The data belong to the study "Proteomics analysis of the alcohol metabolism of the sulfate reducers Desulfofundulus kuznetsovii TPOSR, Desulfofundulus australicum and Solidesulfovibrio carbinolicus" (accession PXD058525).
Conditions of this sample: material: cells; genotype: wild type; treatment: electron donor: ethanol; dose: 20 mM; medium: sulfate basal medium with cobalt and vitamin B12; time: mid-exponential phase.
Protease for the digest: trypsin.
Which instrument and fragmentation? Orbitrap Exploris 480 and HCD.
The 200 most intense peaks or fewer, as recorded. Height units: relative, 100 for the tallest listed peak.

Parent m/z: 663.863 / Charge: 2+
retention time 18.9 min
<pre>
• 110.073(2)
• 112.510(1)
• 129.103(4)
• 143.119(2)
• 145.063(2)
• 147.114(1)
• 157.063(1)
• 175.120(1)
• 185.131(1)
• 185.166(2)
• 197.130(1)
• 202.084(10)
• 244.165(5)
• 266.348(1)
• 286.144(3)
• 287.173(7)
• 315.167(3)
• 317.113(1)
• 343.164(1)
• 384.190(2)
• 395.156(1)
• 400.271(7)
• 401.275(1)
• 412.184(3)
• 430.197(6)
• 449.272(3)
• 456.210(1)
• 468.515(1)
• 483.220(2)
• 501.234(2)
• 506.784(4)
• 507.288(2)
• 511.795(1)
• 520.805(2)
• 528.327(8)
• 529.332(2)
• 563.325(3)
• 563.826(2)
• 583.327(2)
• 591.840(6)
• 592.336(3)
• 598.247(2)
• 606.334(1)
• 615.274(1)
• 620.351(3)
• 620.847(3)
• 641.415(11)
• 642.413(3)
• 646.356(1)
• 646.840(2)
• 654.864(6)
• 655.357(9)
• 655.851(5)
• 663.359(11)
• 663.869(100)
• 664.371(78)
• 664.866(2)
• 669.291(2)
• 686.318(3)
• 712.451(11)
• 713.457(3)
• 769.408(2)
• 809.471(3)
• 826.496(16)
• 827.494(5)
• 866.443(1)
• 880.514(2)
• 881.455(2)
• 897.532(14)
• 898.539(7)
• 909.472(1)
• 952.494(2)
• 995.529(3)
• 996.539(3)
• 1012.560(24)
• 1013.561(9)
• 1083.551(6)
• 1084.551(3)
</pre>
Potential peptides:
* SGGLDANALQRPK (confidence 0.99)
Elemental formula: C55H95N19O19
Monoisotopic mass: 1325.7052 Da
Intensity explained: 89%
Protein: Transcription termination factor Rho (rho, A0A4V0YRD9)
Observed mass: 1325.711 Da
Specificity: one end was not made by the enzyme
Stretches of unproven order: none
Peak assignments:
y1-H2O+ 129.103
b2+ 145.063
y1+ 147.114
int. AL 185.131
b3+ 202.084
y2+ 244.165
int. GLD 286.144
a4+ 287.173
b4+ 315.167
int. GGLD 343.164
y3+ 400.271
y3+ M+1 401.275
b5-H2O+ 412.184
b5+ 430.197
y8++ 449.272
b6-H2O+ 483.220
b6+ 501.234
y9++ 506.784
y9++ M+1 507.288
y4+ 528.327
y4+ M+1 529.332
y10++ 563.325
y10++ M+1 563.826
y11-NH3++ 583.327
y11++ 591.840
y11++ M+1 592.336
b7-NH3+ 598.247
b7+ 615.274
y12++ 620.351
y12++ M+1 620.847
y5+ 641.415
y5+ M+1 642.413
precursor-H2O++ 654.864
precursor-NH3++ 655.357
precursor++ 663.869
precursor++ M+1 664.371
b8-NH3+ 669.291
b8+ 686.318
y6+ 712.451
y6+ M+1 713.457
y7-NH3+ 809.471
y7+ 826.496
y7+ M+1 827.494
y8-NH3+ 880.514
y8+ 897.532
y8+ M+1 898.539
y9-NH3+ 995.529
y9-NH3+ M+1 996.539
y9+ 1012.560
y9+ M+1 1013.561
b11+ 1083.551
b11+ M+1 1084.551